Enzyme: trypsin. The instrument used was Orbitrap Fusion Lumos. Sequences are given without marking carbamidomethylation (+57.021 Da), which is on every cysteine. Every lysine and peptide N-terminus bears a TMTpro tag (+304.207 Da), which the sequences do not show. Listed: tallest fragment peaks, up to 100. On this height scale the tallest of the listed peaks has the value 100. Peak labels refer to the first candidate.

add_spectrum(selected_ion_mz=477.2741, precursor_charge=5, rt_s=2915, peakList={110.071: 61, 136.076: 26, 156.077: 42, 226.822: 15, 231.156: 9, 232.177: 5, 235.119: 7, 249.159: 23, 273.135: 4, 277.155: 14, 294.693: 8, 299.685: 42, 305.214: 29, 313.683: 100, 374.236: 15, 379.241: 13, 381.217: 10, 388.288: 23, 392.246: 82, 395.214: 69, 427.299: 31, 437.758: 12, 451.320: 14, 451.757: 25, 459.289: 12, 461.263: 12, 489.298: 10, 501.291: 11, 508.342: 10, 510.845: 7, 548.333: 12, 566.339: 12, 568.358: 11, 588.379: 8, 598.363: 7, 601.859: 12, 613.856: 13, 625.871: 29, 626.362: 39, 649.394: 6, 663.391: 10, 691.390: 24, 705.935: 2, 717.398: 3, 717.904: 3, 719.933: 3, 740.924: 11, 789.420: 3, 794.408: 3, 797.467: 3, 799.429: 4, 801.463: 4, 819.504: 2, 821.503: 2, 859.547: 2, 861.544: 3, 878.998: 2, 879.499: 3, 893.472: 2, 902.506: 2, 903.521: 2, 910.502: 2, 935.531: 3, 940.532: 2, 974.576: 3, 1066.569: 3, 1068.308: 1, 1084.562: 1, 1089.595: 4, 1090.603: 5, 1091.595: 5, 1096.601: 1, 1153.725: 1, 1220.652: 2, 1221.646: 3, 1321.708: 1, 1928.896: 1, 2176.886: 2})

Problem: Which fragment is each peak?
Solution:
ion	m/z
y1 +H	156.077
y2 +K	588.379
y2++	294.693
y3++ +K	510.845
y4++ +D	568.358
y4+++	379.241
y5++ +N(+0.98)	625.871
y6++ +M	691.390
y6+++	461.263
y7++ +V	740.924
y8++ +I	797.467
y9++ +Y	878.998
b1 +S	392.246
b2 +P	489.298
b3 +H	626.362
b3++	313.683
b4 +Y	789.420
b4++	395.214
b5 +I	902.506
b5++	451.757
b6++ +V	501.291
a3	598.363
internal-PH	235.119
internal-YI-CO	249.159
internal-YI	277.155
internal-DK	548.333
internal-MN(+0.98)DK	794.408
Imm-H	110.071
Imm-Y	136.076
intact tag	305.214
y9++ isotope	879.499

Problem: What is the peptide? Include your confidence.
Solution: SPHYIVMN(+0.98)DKKH (confident, 99%)